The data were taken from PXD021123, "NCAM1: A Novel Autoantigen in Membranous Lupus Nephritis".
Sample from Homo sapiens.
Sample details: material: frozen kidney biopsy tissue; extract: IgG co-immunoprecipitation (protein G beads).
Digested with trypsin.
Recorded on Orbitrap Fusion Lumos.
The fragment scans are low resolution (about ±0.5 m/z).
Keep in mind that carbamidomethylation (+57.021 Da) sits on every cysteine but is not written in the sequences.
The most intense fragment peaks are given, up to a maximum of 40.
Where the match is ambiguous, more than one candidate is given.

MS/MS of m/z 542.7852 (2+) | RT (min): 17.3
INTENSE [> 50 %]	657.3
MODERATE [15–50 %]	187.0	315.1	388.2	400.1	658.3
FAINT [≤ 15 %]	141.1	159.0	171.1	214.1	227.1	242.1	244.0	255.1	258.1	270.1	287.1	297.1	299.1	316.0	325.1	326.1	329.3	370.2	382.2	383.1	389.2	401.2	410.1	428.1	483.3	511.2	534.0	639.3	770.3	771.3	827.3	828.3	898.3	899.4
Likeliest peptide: GTVGPSGEPGVK, probability 90%
Modified residues: none | Formula: C46H77N13O17 | Monoisotopic mass: 1083.5560 Da | Bonds covered: 4 of 11 | Organism: Homo sapiens | Precursor neutral mass: 1083.556 Da | Order taken from the database: G1-T2, P5-E8, P9-K12
Assigned peaks:
141.1 b2-H2O
159.0 b2
258.1 b3
287.1 a4
297.1 b4-H2O
315.1 b4
382.2 y4-H2O
383.1 y4-NH3
400.1 y4
401.2 y4 iso1
511.2 y5-H2O
770.3 y8
771.3 y8 iso1
827.3 y9
828.3 y9 iso1